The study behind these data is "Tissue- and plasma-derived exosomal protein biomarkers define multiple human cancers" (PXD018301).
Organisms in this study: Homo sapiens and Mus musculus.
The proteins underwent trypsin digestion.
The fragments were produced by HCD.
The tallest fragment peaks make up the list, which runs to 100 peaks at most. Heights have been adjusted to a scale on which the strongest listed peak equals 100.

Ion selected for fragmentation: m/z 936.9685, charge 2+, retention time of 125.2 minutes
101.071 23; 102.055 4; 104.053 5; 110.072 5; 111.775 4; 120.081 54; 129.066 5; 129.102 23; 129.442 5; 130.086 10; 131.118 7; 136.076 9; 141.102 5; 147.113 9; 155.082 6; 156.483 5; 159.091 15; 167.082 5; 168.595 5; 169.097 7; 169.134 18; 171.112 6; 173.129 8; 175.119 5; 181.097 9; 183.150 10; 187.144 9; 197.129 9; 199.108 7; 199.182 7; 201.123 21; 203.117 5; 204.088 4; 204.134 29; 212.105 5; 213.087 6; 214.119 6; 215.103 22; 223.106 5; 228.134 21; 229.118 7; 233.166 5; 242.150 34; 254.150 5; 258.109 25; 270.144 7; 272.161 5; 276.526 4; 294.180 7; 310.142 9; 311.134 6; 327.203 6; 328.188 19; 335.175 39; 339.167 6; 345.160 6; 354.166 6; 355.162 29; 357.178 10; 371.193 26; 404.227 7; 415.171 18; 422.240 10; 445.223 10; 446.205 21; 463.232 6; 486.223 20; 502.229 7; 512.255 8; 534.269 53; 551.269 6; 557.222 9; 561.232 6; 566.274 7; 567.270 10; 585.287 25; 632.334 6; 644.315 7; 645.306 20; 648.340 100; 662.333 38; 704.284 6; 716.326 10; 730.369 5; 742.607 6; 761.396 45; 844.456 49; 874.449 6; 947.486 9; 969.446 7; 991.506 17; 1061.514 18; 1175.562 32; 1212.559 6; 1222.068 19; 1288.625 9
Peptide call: VDLQEINNWVQAQM(cam)K - moderate
Ion assignments:
534.269  y4
761.396  y6
335.175  y2
662.333  y5
1175.562  y9
371.193  int. LQE
585.287  b5
101.071  immonium Q
129.102  y1-H2O
215.103  b2
446.205  y3-NH3
645.306  y5-NH3
328.188  b3
415.171  int. NNW
1061.514  y8
159.091  immonium W
567.270  b5-H2O
445.223  y3-H2O
130.086  y1-NH3
357.178  int. DLQ
1288.625  y10
947.486  y7
147.113  y1
463.232  y3
104.053  immonium M
102.055  immonium E